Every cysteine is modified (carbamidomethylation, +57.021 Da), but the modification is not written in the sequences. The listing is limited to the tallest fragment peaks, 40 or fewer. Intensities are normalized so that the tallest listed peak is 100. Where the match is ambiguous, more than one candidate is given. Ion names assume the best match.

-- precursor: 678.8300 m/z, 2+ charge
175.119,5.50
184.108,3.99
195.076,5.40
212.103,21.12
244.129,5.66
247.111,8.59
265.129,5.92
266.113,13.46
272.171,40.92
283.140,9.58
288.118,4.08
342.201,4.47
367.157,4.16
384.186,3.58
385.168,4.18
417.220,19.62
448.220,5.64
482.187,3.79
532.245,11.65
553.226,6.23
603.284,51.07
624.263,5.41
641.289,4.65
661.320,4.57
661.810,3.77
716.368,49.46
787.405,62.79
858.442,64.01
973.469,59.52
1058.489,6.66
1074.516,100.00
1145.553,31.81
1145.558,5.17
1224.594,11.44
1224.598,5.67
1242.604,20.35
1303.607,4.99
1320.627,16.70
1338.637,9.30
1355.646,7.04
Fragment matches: 175.119 = y(1)+; 184.108 = a(2)+; 195.076 = b(2)-NH3+; 212.103 = b(2)+; 265.129 = b(3)-H2O+; 266.113 = b(3)-NH3+; 283.140 = b(3)+; 288.118 = internal ATD; 367.157 = b(4)-NH3+; 384.186 = b(4)+; 385.168 = internal PATD; 417.220 = y(3)+; 482.187 = b(5)-NH3+; 532.245 = y(4)+; 553.226 = b(6)-NH3+; 603.284 = y(5)+; 624.263 = b(7)-NH3+; 641.289 = b(7)+; 716.368 = y(6)+; 787.405 = y(7)+; 858.442 = y(8)+; 973.469 = y(9)+; 1074.516 = y(10)+; 1145.553 = y(11)+; 1224.598 = y(12)-H2O+; 1242.604 = y(12)+
Possible sequences:
* NPATDAAIADQNR	0.99
Modifications: none
Chemical formula: C54H89N19O22
Calculated monoisotopic mass: 1355.6430 Da
Cleavages seen: 11 of 12
Measured neutral mass: 1355.645 Da
Residues the ladder does not order: Q11-N12

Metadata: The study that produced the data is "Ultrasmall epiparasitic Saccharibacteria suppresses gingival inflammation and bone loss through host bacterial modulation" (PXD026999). Derived from Schaalia odontolytica. The sample: material: cell wall; medium: brain heart infusion (BHI) broth; time: 24 h growth; extract: mutanolysin-released cell wall proteins. Protease used: trypsin. MS instrument: Orbitrap Fusion.